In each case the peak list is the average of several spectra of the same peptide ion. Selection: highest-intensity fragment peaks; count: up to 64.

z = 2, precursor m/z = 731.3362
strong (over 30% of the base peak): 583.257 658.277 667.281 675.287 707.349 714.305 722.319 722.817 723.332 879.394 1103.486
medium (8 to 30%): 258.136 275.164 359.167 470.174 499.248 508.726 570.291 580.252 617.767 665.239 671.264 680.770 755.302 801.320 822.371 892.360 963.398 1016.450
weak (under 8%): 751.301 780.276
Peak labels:
258.14 → y2-NH3
275.16 → y2
359.17 → b3
470.17 → internal NMSH
499.25 → y4
508.73 → y9^2+
570.29 → y5
583.26 → b5
617.77 → y11^2+
658.28 → b12^2+
707.35 → y6
722.32 → precursor-H2O^2+
722.82 → precursor-NH3^2+
755.30 → b7
822.37 → y7
879.39 → y8
892.36 → b8
963.40 → b9
1016.45 → y9
1103.49 → y10
First choice: LNMSHGDHASHQK 99%
Elemental formula: C59H92N22O20S
Bonds covered: 10 of 12

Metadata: Source organism: Zea mays. MS/MS fragmentation: CID.